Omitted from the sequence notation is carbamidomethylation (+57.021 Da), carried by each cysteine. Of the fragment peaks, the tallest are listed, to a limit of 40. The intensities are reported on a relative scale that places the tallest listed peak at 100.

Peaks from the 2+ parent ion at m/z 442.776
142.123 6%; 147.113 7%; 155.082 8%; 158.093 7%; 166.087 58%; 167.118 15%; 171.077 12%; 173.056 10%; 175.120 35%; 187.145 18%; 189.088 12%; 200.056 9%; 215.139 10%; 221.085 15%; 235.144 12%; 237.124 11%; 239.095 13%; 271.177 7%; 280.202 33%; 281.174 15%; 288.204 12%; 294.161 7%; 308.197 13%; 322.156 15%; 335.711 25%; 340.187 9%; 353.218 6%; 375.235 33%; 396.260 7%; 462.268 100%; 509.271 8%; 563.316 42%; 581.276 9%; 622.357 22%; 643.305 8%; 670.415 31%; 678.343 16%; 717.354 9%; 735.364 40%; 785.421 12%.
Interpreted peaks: no ion series assigned
ID: unidentified
Observed mass: 883.537 Da

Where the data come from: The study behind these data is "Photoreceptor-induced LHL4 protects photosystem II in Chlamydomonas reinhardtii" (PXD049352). Derived from Chlamydomonas reinhardtii. Enzymatic digestion was performed using trypsin. Instrument = Orbitrap Exploris 480.